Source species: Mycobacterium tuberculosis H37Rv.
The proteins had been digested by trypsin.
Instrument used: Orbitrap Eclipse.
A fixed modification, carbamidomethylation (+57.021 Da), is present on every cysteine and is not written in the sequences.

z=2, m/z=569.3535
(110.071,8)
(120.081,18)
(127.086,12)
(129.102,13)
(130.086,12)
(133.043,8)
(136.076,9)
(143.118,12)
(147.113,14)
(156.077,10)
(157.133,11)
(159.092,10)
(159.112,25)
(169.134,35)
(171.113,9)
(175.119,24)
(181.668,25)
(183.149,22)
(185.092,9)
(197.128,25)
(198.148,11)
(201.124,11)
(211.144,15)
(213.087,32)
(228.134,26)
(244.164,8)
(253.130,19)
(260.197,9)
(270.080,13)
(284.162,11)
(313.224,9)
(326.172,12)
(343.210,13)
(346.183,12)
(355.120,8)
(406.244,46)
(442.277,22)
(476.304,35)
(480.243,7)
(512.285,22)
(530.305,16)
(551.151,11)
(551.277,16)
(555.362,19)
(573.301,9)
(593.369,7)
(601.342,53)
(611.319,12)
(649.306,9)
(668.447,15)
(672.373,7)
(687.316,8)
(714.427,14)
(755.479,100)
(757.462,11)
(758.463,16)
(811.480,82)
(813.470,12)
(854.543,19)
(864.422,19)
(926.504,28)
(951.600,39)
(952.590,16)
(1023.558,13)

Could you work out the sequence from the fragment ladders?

The precursor m/z of 569.3535 at charge 2+ translates to a neutral mass of 1136.692 Da.

y ions in order from the C-terminus, measured from water plus a proton (19.018):
y1 175.119: +156.101 = R
y3 343.210: +168.091 = a gap (could be A + P, in either order)
y4 442.277: +99.067 = V
y5 555.362: +113.085 = L/I
y6 668.447: +113.085 = L/I
y7 755.479: +87.032 = S
y8 854.543: +99.064 = V
y9 951.600: +97.057 = P
From the final y ion to the full peptide (MH+): 186.10 = a gap (could be S + V, in either order)

Combined: [gap 186.10]PVSLLV[gap 168.091]R. These steps give only the mass of each gap. I and L are not distinguished.

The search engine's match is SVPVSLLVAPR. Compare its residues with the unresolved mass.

186.10 Da is SV, whose residues add up to 186.100.
168.091 Da is AP, whose residues add up to 168.090.
The peptide's calculated mass is 1136.692 Da.

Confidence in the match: almost certain
Ions assigned:
159.11  a2
175.12  y1
284.16  b3
343.21  y3
442.28  y4
476.30  y9^2
555.36  y5
668.45  y6
755.48  y7
854.54  y8
951.60  y9
Likely also present: IPDPIAALGNR (2+), giving b2 211.14, b3 326.17, y3 346.18, y5 530.31, y6 601.34, y7 714.43, y8 811.48, y9 926.50, y10 1023.56